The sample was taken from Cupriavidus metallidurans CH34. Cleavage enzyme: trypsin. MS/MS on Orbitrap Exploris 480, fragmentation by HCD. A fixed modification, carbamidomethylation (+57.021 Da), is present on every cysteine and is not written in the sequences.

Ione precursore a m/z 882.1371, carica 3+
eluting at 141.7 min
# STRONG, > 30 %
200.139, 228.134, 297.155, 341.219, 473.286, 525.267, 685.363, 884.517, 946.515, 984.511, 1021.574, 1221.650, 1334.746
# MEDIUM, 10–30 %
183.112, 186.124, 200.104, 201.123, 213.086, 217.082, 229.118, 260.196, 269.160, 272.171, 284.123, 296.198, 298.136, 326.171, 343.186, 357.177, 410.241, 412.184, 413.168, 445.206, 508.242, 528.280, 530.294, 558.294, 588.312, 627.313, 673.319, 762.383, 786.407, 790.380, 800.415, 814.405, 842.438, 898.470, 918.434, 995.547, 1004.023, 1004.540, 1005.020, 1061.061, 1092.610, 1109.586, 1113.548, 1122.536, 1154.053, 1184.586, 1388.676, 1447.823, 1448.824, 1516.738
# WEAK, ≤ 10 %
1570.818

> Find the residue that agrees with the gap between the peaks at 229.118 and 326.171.
Observed 97.053, residue mass 97.053, matched to proline (P).

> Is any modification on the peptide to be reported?
Modifications to report: none.

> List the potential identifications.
{"LDPAQLDPAEFLIEAHPASQQLLK": "high, 99%"}

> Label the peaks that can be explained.
884.517 y8; 297.155 internal-PAQ; 525.267 b5; 946.515 y17++; 1221.650 y11; 1021.574 y9; 1334.746 y12; 284.123 internal-DPA; 1092.610 y10; 445.206 internal-PAEF; 1004.540 y9-NH3; 410.241 internal-PAQL; 558.294 internal-PAEFL; 357.177 internal-QLD; 412.184 internal-DPAQ; 413.168 internal-DPAE; 508.242 b5-NH3; 260.196 y2; 1448.824 y13 isotope; 229.118 b2; 1447.823 y13; 201.123 a2; 1184.586 b22-NH3++; 326.171 b3; 1004.023 y18++